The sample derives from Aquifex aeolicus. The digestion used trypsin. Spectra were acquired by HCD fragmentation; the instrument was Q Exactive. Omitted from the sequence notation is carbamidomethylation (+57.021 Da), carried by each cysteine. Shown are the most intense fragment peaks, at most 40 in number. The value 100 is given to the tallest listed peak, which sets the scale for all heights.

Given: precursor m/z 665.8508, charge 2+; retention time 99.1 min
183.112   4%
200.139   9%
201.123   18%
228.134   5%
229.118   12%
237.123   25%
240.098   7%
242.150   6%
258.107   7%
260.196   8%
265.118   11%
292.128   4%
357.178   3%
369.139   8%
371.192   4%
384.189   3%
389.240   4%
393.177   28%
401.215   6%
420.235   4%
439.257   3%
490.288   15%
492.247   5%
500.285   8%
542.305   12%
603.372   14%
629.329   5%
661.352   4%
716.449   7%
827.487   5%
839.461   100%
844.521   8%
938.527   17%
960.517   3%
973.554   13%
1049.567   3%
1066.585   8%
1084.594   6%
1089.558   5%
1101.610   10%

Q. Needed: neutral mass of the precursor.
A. From (m/z − 1.00728) × 2 we get 1329.687 Da.

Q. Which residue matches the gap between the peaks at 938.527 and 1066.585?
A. The difference is 128.058, which corresponds to glutamine (Q), residue mass 128.059.

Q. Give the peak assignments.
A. y7 (839.461) | b3 (393.177) | a2 (237.123) | internal-EV-CO (201.123) | y8 (938.527) | internal-EV (229.118) | b2 (265.118) | internal-QV-CO (200.139) | y4 (500.285) | y9 (1066.585) | y3 (401.215) | b4 (492.247) | internal-QV (228.134) | y5 (629.329) | y7 2+ (420.235) | internal-YQ (292.128) | y3-NH3 (384.189) | internal-VPIE (439.257) | y9-NH3 (1049.567)

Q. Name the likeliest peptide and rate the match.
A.
#1 TYQVPIEVPER | 0.99